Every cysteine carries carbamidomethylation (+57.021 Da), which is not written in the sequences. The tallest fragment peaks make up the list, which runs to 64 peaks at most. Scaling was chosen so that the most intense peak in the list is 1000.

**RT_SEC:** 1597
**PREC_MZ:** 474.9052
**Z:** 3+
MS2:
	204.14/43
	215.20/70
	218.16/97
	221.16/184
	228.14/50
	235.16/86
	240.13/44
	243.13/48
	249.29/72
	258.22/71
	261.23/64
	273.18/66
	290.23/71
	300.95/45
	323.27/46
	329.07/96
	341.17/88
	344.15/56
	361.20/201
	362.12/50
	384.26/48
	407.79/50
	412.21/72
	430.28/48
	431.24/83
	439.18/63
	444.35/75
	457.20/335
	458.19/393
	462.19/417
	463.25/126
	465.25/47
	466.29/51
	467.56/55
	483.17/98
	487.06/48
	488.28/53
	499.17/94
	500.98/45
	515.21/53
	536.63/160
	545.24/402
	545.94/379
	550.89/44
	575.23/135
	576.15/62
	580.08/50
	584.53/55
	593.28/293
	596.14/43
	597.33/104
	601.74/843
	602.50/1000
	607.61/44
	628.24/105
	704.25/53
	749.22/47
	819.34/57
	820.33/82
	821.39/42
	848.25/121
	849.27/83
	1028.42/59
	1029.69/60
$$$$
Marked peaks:
y10²⁺: 601.74
y4: 462.19
y9²⁺: 545.24
y10-NH3²⁺ or y10-H2O²⁺: 593.28
y3: 361.20
b2: 221.16
y5: 575.23
y4+i: 463.25
b7: 848.25
b4-NH3: 431.24
b7+i: 849.27
y2: 290.23
y5+i: 576.15
y7: 819.34
y6: 704.25
y8²⁺: 488.28
y3+i: 362.12
Interpretation: GYLNRDELTADR
Conf.: almost certain
Alternatives: none
Modified residues: none
Calculated monoisotopic mass: 1421.6899 Da
Share of listed intensity explained: 40%
Backbone bonds with an ion: 9 of 11
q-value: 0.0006
Protein match: Plipastatin synthase subunit B (ppsB, P39846)
Protein positions: 1852-1863
Protein's organism: Bacillus subtilis
Neutral mass: 1421.694 Da
Order not shown by the fragments: G1-Y2, D11-R12

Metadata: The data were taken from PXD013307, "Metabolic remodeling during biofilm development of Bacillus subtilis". The sample derives from Bacillus subtilis subsp. subtilis NCIB 3610 = ATCC 6051 = DSM 10. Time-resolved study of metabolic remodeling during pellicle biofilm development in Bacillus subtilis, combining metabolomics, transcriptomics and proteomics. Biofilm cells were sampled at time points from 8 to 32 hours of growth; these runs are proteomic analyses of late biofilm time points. The sample: strain: NCIB 3610; material: pellicle biofilm cells; time: 32 h. Digest: trypsin. Fragmentation method: HCD. Low-resolution MS/MS; allow 0.5 m/z on fragment masses.